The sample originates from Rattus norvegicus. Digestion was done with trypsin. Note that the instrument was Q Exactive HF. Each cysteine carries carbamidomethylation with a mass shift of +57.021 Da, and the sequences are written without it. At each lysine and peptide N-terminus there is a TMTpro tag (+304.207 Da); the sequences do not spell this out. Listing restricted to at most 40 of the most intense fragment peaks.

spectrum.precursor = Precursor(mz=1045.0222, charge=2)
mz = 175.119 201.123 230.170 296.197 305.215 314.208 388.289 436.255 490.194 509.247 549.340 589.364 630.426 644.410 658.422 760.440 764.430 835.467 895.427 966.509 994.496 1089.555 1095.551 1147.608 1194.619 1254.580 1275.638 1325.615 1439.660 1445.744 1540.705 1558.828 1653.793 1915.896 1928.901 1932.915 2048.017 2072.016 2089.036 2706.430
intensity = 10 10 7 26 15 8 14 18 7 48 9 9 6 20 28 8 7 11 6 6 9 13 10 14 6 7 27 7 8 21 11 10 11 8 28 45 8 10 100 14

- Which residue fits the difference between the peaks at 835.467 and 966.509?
  Taking the difference yields 131.042, in agreement with methionine (M), residue mass 131.040.

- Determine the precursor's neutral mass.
  2088.030 Da, i.e. (m/z − 1.00728) × 2.

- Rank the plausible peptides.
  MLTNAMEVTGLDGNYR
How sure: 99%

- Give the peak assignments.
  175.119 is y1; 305.215 is cleaved tag; 436.255 is b1; 509.247 is y4; 549.340 is b2; 764.430 is b4; 835.467 is b5; 895.427 is y8; 966.509 is b6; 994.496 is y9; 1095.551 is b7; 1194.619 is b8; 1254.580 is y11; 1325.615 is y12; 1439.660 is y13; 1540.705 is y14; 1653.793 is y15; 2089.036 is p